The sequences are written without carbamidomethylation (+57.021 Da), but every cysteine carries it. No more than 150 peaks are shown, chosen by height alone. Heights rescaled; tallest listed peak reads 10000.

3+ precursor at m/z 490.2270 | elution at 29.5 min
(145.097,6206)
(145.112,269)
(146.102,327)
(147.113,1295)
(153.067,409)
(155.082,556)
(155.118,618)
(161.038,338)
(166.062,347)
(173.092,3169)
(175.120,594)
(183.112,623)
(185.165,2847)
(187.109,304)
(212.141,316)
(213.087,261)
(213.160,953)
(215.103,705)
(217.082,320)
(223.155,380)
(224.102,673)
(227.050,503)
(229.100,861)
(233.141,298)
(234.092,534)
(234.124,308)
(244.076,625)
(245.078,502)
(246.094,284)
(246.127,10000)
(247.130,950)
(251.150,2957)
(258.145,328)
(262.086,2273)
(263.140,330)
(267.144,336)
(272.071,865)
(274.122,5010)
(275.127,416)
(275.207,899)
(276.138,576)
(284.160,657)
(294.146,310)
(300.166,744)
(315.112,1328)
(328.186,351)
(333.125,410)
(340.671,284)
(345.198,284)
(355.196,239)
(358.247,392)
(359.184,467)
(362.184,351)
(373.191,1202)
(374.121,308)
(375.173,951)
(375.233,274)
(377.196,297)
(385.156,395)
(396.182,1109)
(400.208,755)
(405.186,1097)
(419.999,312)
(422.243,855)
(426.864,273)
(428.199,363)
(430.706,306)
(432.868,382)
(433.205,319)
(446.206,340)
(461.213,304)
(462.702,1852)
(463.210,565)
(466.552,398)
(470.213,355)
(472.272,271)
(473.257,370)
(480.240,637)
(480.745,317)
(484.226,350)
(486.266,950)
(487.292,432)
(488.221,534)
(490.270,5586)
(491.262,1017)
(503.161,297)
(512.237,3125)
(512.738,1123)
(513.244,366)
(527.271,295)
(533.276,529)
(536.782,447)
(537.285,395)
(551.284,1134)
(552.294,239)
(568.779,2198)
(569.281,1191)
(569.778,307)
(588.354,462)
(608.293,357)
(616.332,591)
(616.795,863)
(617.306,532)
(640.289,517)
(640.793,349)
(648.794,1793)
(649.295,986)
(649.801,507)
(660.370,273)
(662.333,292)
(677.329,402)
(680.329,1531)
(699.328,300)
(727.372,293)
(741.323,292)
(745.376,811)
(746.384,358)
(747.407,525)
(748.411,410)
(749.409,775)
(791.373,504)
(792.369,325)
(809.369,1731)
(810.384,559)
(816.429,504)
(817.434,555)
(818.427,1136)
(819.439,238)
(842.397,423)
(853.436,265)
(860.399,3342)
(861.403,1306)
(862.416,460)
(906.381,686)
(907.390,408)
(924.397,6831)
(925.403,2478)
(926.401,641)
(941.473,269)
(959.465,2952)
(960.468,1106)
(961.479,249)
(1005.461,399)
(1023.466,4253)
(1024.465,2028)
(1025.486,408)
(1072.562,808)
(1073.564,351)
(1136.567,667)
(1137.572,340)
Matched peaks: {"147.11": "y1 +K", "275.21": "y2 +K", "422.24": "y3 +M(ox)", "551.28": "y4 +E", "680.33": "y5 +E", "340.67": "y5^2", "809.37": "y6 +E", "405.19": "y6^2", "924.40": "y7 +D", "462.70": "y7^2", "1023.47": "y8 +V", "512.24": "y8^2", "568.78": "y9^2 +L", "648.79": "y10^2 +C", "432.87": "y10^3", "173.09": "b2 +AT", "333.13": "b3 +C", "446.21": "b4 +L", "358.25": "y3-CH4SO", "533.28": "y4-H2O", "267.14": "y4-H2O^2", "616.33": "y5-CH4SO", "745.38": "y6-CH4SO", "373.19": "y6-CH4SO^2", "396.18": "y6-H2O^2", "860.40": "y7-CH4SO", "906.38": "y7-H2O", "430.71": "y7-CH4SO^2", "959.47": "y8-CH4SO", "1005.46": "y8-H2O", "480.24": "y8-CH4SO^2", "536.78": "y9-CH4SO^2", "616.80": "y10-CH4SO^2", "640.29": "y10-NH3^2", "155.08": "b2-H2O", "315.11": "b3-H2O", "428.20": "b4-H2O", "527.27": "b5-H2O", "145.10": "a2", "484.23": "precursor-H2O^3", "185.17": "LV-CO internal", "187.11": "VD-CO internal", "213.16": "LV internal", "215.10": "VD internal", "217.08": "DE-CO internal", "234.09": "TC-CO internal", "244.08": "TC-H2O internal", "245.08": "DE internal", "246.13": "CL-CO internal", "262.09": "TC internal", "274.12": "CL internal", "276.14": "M(ox)K internal", "328.19": "LVD internal", "374.12": "DEE internal", "488.22": "CLVD internal", "503.16": "DEEE internal", "146.10": "a2 M+1", "247.13": "CL-CO internal M+1", "275.13": "CL internal M+1", "433.21": "y10^3 M+1", "480.75": "y8-CH4SO^2 M+1", "512.74": "y8^2 M+1", "513.24": "y8^2 M+2", "537.29": "y9-CH4SO^2 M+1", "569.28": "y9^2 M+1", "569.78": "y9^2 M+2", "640.79": "y10-NH3^2 M+1", "649.30": "y10^2 M+1", "649.80": "y10^2 M+2", "746.38": "y6-CH4SO M+1", "861.40": "y7-CH4SO M+1", "907.39": "y7-H2O M+1", "925.40": "y7 M+1", "926.40": "y7 M+2", "960.47": "y8-CH4SO M+1", "961.48": "y8-CH4SO M+2", "1024.47": "y8 M+1"}
Call: ATCLVDEEEM(ox)KK
Match confidence: 99%
Also possible: nothing close
Modified residues: oxidation on M10 | Bonds covered: 10 of 11 | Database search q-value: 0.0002 | Source protein: Inter-alpha-trypsin inhibitor heavy chain H1 (Itih1, Q61702) | Precursor neutral mass: 1467.659 Da

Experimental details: The material is from Mus musculus. Sample details: genotype: wild type; material: platelet releasate; treatment: thrombin 0.5 U/ml; time: 5 min; sex: male. The protease here was trypsin. MS2 spectra: HCD, acquired on Q Exactive HF.